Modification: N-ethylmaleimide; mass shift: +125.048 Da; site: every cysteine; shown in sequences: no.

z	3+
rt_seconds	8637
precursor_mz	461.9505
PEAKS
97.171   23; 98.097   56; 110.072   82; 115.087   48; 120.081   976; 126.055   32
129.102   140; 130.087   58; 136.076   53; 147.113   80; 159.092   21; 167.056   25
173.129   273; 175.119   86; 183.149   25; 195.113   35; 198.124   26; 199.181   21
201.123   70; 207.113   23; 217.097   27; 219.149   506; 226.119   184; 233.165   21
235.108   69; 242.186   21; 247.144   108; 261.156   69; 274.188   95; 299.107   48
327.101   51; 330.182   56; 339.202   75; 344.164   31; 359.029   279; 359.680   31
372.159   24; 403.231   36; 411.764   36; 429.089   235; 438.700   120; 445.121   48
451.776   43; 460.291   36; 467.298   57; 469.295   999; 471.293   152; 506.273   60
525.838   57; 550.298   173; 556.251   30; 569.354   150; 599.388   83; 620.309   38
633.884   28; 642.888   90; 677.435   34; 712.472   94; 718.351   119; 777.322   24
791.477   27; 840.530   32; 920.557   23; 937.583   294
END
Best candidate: VFSLPQLKPINK (99%)
Mods: none; Calculated mass: 1382.8286 Da; Precursor error: +0.8 ppm; Intensity explained: 69%; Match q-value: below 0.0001; Protein match: Lethal(2) giant larvae protein (l(2)gl, P08111); Residues: 823-834; Protein's organism: Drosophila melanogaster; Residues the ladder does not order: P9-I10
Fragment matches: [(120.08, "Imm-F"), (129.10, "y1-H2O"), (130.09, "y1-NH3"), (147.11, "y1"), (173.13, "SL-CO internal"), (198.12, "PQ-CO internal"), (201.12, "SL internal"), (207.11, "FS-CO internal"), (217.10, "FS-H2O internal"), (219.15, "a2"), (226.12, "PQ internal"), (235.11, "FS internal"), (242.19, "LK internal"), (247.14, "b2"), (261.16, "y2"), (339.20, "LPQ internal"), (467.30, "PQLK internal"), (469.30, "y8++"), (471.29, "y4"), (525.84, "y9++"), (569.35, "y10++"), (599.39, "y5"), (633.88, "y11-H2O++"), (642.89, "y11++"), (677.44, "PQLKPI internal"), (712.47, "y6"), (840.53, "y7"), (920.56, "y8-NH3"), (937.58, "y8")]

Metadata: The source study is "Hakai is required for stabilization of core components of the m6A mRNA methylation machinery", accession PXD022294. Sample organism: Drosophila melanogaster. Conditions of this sample: strain: S2R+; material: cells; genotype: control knockdown (lacZ dsRNA). Protein digestion was performed with trypsin. Note that the data were acquired on Q Exactive Plus with HCD fragmentation.